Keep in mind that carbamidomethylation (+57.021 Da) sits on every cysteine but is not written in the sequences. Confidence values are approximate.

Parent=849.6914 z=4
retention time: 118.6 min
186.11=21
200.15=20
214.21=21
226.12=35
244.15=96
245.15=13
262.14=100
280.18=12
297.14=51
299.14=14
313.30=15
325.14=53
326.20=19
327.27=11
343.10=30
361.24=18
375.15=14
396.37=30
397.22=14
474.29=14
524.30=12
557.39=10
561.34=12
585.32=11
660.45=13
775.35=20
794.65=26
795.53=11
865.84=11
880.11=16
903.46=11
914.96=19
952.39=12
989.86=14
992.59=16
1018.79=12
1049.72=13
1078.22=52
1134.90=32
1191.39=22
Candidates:
  ENVAQLFNVLLGDSHGLNIETLDKDVALDSR | 0.99
Modifications: none
Intensity explained: 56%
Bond coverage: 12 of 30
Order taken from the database: E1-N2, A4-V9, D13-H15, G16-D23, A27-D29, S30-R31
Annotated peaks:
- 226.12: b2-H2O
- 244.15: b2
- 262.14: y2
- 325.14: b3-H2O
- 343.10: b3
- 524.30: b5-H2O
- 561.34: y5
- 660.45: y6
- 775.35: y7
- 880.11: y16 2+
- 903.46: y8
- 952.39: y26 3+ or b18-H2O 2+
- 1049.72: y19 2+
- 1078.22: y20 2+
- 1134.90: y21 2+
- 1191.39: y22 2+

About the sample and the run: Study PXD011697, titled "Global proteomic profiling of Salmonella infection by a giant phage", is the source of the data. Biological source: Salmonella phage SPN3US. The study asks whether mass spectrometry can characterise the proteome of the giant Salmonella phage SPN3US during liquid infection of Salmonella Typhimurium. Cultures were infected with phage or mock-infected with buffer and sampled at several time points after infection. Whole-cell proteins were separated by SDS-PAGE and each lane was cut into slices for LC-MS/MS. The sample: material: cells; medium: M9CA medium with glucose. Digestion enzyme: trypsin. Data were collected on Orbitrap Fusion Lumos. Low-resolution MS/MS; allow 0.5 m/z on fragment masses.